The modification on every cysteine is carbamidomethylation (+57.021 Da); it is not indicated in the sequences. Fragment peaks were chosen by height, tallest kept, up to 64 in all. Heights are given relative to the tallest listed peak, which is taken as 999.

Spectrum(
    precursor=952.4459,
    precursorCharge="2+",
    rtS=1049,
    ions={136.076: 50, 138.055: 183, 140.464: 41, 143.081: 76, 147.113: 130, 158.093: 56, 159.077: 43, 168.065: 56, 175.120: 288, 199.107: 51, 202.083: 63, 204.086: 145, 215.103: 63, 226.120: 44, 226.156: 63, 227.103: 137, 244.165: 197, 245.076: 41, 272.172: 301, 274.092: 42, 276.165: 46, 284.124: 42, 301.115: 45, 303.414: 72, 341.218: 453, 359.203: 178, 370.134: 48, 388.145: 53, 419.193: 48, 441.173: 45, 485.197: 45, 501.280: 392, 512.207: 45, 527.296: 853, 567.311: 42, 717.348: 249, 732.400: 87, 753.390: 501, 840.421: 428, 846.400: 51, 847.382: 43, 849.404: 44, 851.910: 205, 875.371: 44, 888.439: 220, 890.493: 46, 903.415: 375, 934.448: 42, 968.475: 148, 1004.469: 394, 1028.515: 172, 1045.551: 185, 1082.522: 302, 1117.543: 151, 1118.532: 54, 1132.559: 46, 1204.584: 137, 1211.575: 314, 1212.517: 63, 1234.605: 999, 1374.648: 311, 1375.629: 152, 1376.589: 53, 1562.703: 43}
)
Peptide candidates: {"AASDGQYENQSPEPASPR": "90%"}
Elemental formula: C78H118N24O32
Precursor mass error: +22.5 ppm
Explained intensity: 35%
Bond coverage: 10 of 17
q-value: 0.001
Species: Felis catus
Peak assignments: 527.296 (y5+), 753.390 (y7+), 840.421 (y8+), 1211.575 (y11+), 1082.522 (y10+), 272.172 (y2+), 175.120 (y1+), 359.203 (y3+), 968.475 (y9+), 143.081 (b2+), 158.093 (y1-NH3+), 388.145 (int(SDGQ)), 136.076 (imm(Y)), 512.207 (b6-H2O+), 301.115 (int(DGQ))

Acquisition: The sample analysed here came from Felis catus. Resource study building a PeptideAtlas of the domestic cat proteome from immortalized feline cell lines, several tissues and serum using DDA proteomics. Tissues come from a single healthy cat, acquired as technical replicate runs; the aim is identification coverage, not comparison between groups. Conditions of this sample: material: brain tissue; health: healthy. Proteins were subjected to digestion with trypsin. The instrument in this experiment was Q Exactive HF; ions were fragmented by HCD.